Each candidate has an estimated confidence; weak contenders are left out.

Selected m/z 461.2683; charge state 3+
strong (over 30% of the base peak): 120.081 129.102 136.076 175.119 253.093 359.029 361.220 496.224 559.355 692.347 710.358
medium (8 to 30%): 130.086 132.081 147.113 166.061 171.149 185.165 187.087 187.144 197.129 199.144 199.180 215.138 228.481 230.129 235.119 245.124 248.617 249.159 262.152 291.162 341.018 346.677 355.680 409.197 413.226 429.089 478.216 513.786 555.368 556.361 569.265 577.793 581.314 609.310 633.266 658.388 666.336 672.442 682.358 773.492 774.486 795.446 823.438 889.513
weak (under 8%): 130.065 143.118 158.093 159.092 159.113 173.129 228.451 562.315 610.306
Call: RHDSITIVVVSR
Estimated confidence: high
Other candidates: -
Molecular formula: C59H104N20O18 | Calculated mass: 1380.7837 Da | Error: -0.5 ppm | Bonds covered: 8 of 11 | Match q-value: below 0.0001 | From protein: Phosphatidylinositol N-acetylglucosaminyltransferase subunit A (PIGA, P37287) | Organism: Homo sapiens | Measured neutral mass: 1380.783 Da
Fragment matches: y1-NH3 (158.093); y1 (175.119); y2-NH3 (245.124); b4^2 (248.617); y2 (262.152); b6-H2O^2 (346.677); b6^2 (355.680); y3 (361.220); b3 (409.197); b4-H2O (478.216); b4 (496.224); y5 (559.355); a5 (581.314); b5 (609.310); y6 (672.442); b6-H2O (692.347); b6 (710.358); y7 (773.492); a7 (795.446); b7 (823.438)

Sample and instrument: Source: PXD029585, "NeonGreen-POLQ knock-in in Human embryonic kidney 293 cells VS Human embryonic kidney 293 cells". Taxonomy: Homo sapiens. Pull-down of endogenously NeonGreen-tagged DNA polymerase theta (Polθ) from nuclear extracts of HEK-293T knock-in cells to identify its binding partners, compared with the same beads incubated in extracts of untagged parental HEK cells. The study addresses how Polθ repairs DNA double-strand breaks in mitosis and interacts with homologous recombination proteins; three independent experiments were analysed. Conditions of this sample: strain: HEK-293T; material: nuclear extract; extract: mNeonGreen-Trap immunoprecipitation. Protease used: trypsin. The measurements used Orbitrap Exploris 480 as the mass spectrometer and HCD for fragmentation.